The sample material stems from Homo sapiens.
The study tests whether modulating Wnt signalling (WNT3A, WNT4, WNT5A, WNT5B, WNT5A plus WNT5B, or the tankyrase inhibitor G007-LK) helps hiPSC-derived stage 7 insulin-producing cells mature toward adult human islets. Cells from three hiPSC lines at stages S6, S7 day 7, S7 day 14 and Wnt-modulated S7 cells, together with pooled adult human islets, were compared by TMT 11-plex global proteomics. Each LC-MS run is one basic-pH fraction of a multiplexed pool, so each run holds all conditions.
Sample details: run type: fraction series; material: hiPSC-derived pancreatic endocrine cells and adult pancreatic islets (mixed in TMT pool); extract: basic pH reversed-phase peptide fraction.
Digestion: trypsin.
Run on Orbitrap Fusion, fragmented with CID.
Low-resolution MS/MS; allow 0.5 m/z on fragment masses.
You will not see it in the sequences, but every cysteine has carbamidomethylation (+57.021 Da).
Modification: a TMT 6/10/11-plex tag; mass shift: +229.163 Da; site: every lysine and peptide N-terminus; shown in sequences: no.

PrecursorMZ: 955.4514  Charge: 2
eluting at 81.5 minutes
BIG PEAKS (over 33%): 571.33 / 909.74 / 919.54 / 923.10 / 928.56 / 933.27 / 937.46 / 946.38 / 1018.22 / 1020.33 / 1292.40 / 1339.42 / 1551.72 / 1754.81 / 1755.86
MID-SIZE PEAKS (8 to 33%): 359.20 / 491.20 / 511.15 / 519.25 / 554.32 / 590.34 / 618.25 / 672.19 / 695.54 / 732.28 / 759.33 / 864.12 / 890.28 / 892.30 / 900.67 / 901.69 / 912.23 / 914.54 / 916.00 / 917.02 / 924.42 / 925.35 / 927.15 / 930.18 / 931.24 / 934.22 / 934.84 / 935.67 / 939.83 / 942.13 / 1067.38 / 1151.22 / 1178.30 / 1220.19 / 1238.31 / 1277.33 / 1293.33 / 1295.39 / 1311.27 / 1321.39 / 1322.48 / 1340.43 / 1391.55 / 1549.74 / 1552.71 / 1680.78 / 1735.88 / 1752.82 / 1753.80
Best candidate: ECVNCGAMSTPLWR
Confidence: high
Modified residues: only the fixed ones
Calculated monoisotopic mass: 1908.8847 Da
Explained intensity: 48%
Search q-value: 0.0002
Source protein: Transcription factor GATA-4 (GATA4, P43694)
Protein's organism: Homo sapiens
Measured neutral mass: 1908.888 Da
Residues the ladder does not order: G6-A7, P11-L12
Assigned peaks: y4 (571.33) | y5 (672.19) | y6 (759.33) | y7 (890.28) | y9 (1018.22) | y10 (1178.30) | y11 (1292.40) | y12 (1391.55) | y13 (1551.72) | b1 (359.20) | b2 (519.25) | b3 (618.25) | b4 (732.28) | b5 (892.30) | b7 (1020.33) | b8 (1151.22) | b9 (1238.31) | b10 (1339.42) | b12 (1549.74) | b13 (1735.88) | b10-H2O (1321.39) | a2 (491.20) | a3 (590.34) | a5 (864.12) | parent-H2O++ (946.38) | y11 isotope (1293.33) | b10-H2O isotope (1322.48) | b10 isotope (1340.43) | y13 isotope (1552.71)